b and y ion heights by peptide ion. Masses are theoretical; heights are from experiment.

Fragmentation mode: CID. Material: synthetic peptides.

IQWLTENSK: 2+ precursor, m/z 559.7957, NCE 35
242.150 29 b2
348.188 2 y3
428.229 11 b3
439.224 1 y7 2+
477.230 4 y4
503.254 8 y8 2+
541.313 8 b4
578.278 15 y5
642.361 2 b5
691.362 16 y6
771.404 1 b6
877.441 100 y7
1005.500 1 y8

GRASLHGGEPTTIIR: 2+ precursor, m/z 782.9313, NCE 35
285.167 1 b3
288.203 2 y2
372.199 2 b4
401.287 3 y3
433.217 5 b9 2+
481.744 4 b10 2+
485.283 6 b5
502.335 3 y4
532.268 4 b11 2+
540.793 19 y10 2+
582.791 11 b12 2+
597.336 2 y11 2+
603.382 2 y5
622.342 15 b6
639.333 17 b13 2+
640.852 4 y12 2+
676.370 4 y13 2+
679.363 8 b7
695.875 7 b14 2+
700.435 100 y6
736.385 10 b8
754.421 6 y14 2+
829.478 4 y7
865.427 88 b9
886.499 14 y8
943.521 60 y9
1063.528 4 b11
1080.580 32 y10
1164.576 2 b12
1193.664 6 y11
1277.660 9 b13
1280.696 7 y12
1351.733 19 y13
1390.744 27 b14

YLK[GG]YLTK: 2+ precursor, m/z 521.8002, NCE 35
248.160 15 y2
277.155 18 b2
361.245 7 y3
383.727 7 y5 2+
440.269 11 y6 2+
682.356 5 b4
766.446 100 y5
795.440 14 b5
879.530 7 y6
896.488 11 b6

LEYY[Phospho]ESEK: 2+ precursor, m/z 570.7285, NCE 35
243.134 25 b2
363.187 2 y3
406.197 3 b3
449.665 9 y6 2+
492.230 3 y4
514.186 2 y7 2+
649.227 2 b4
735.260 13 y5
778.270 1 b5
898.323 100 y6
994.344 2 b7
1027.366 1 y7

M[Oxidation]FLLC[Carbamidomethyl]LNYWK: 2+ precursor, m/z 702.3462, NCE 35
295.111 26 b2
333.192 12 y2
408.195 68 b3
496.255 13 y3
498.752 3 y7 2+
521.279 21 b4
555.294 5 y8 2+
610.298 28 y4
628.828 4 y9 2+
681.310 24 b5
723.382 20 y5
794.394 16 b6
883.413 84 y6
908.437 9 b7
996.497 100 y7
1071.500 10 b8
1109.581 50 y8
1256.650 4 y9
1257.579 14 b9

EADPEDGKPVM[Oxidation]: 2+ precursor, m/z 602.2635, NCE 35
201.087 2 b2
265.122 2 y2
316.114 7 b3
362.174 26 y3
413.167 1 b4
444.710 100 y8 2+
490.269 6 y4
502.224 38 y9 2+
519.741 7 b10 2+
537.742 4 y10 2+
542.209 2 b5
547.291 30 y5
657.236 5 b6
662.318 25 y6
714.258 1 b7
791.360 4 y7
842.353 5 b8
888.413 43 y8
1003.440 9 y9
1038.474 6 b10

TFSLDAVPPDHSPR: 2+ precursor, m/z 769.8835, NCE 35
403.201 2 y7 2+
452.735 1 y8 2+
496.263 5 y4
564.266 3 b5
602.309 1 y11 2+
611.290 2 y5
635.304 3 b6
645.826 5 y12 2+
708.342 2 y6
734.372 11 b7
805.395 100 y7
904.464 7 y8
975.501 6 y9
1090.528 3 y10
1180.563 1 b11